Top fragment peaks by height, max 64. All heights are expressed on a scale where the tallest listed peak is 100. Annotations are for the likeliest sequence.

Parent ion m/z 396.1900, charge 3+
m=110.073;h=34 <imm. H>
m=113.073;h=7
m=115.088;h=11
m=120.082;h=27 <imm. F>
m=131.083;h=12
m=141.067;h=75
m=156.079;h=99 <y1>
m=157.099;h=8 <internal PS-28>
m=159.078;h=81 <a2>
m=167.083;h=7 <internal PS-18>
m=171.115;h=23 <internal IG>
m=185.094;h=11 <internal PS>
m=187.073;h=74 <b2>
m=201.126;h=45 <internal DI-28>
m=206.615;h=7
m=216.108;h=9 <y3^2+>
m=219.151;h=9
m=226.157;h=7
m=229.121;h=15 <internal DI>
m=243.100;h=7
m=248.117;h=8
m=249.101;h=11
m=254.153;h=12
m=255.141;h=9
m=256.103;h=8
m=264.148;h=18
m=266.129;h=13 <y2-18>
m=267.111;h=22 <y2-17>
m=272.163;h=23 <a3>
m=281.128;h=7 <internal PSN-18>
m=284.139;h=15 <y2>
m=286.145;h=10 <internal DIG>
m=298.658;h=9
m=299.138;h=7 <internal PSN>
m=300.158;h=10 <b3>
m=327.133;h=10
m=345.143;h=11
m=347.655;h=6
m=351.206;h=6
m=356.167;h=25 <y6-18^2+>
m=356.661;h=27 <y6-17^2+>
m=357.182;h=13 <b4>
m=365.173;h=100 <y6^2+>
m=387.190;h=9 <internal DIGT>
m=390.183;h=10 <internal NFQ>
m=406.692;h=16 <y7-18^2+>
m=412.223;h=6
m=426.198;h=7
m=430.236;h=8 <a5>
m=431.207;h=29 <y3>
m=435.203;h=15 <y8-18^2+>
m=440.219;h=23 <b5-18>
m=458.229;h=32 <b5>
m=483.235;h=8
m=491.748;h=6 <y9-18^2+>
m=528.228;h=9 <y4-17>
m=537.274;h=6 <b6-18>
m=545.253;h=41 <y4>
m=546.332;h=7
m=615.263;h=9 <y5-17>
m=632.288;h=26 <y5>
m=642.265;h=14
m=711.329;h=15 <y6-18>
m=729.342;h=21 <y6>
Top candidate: ADIGTPSNFQH (prob. 0.99)
Mods: none | Chemical formula: C51H75N15O18 | Calculated monoisotopic mass: 1185.5415 Da | From protein: Actin nucleation-promoting factor WASL (WASL, O00401) | Location: 201-211 | Protein's organism: Homo sapiens | Precursor neutral mass: 1185.548 Da | Residues whose order the peaks leave open: A1-D2

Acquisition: The biological source of the sample is Homo sapiens. Peptide fragmentation: HCD.